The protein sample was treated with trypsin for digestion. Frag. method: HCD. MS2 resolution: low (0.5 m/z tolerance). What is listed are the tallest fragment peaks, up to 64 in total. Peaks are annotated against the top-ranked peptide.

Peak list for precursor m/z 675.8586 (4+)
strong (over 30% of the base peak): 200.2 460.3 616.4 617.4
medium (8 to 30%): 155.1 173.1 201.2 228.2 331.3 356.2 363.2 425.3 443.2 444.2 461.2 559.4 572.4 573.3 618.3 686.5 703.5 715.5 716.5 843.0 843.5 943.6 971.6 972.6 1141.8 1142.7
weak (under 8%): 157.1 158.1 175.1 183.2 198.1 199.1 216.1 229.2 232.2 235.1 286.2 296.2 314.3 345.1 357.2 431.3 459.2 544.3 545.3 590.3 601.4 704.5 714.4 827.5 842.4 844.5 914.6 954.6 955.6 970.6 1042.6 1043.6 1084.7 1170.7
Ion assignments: 175.1 is y1, 200.2 is a2, 228.2 is b2, 232.2 is y2, 314.3 is y3-NH3, 331.3 is y3, 356.2 is b3, 425.3 is b4-H2O, 443.2 is b4, 460.3 is y4, 461.2 is y4 iso1, 559.4 is y5, 572.4 is b5-H2O, 590.3 is b5, 616.4 is y6, 617.4 is y6 iso1, 686.5 is b6-NH3, 703.5 is b6, 715.5 is y7, 843.0 is y15 2+, 843.5 is y8, 844.5 is y8 iso1, 954.6 is y9-NH3, 955.6 is y9-NH3 iso1, 971.6 is y9, 972.6 is y9 iso1, 1084.7 is y10, 1141.8 is y11, 1142.7 is y11 iso1
Candidate: [Carbamidomethyl]-GIQSFLLSIYNEHGIQQVGVEVGR
Match probability: 75%